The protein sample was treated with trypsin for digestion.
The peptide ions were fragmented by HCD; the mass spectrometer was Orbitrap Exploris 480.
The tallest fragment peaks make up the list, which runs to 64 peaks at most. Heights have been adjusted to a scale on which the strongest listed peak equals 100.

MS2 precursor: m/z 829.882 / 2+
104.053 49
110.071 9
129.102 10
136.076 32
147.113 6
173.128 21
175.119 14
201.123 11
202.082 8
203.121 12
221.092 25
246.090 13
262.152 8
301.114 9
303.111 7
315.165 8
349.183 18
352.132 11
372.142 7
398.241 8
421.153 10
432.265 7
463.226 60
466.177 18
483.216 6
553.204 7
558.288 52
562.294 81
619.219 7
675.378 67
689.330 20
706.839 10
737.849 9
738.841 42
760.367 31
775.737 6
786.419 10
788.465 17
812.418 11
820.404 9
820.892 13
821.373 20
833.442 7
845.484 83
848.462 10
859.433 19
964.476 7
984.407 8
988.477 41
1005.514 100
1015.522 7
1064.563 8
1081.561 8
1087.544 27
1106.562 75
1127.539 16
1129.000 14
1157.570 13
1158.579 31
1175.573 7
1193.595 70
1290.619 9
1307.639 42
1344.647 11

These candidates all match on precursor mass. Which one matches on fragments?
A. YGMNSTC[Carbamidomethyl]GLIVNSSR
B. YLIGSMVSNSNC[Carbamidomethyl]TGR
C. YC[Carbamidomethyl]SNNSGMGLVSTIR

A
For the b and y ions, the match counts are 16 for A, 1 for B and 1 for C.

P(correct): 99%
Explained peaks: 1005.514 is y9, 845.484 is y8, 562.294 is y5, 1106.562 is y10, 1193.595 is y11, 675.378 is y6, 463.226 is y4, 104.053 is imm. M, 1307.639 is y12, 136.076 is imm. Y, 221.092 is b2, 821.373 is parent-NH3(2+), 349.183 is y3, 466.177 is b4, 788.465 is y7, 175.119 is y1, 246.090 is int MN, 352.132 is b3, 1290.619 is y12-NH3, 262.152 is y2, 202.082 is int NS, 303.111 is int GMN, 553.204 is b5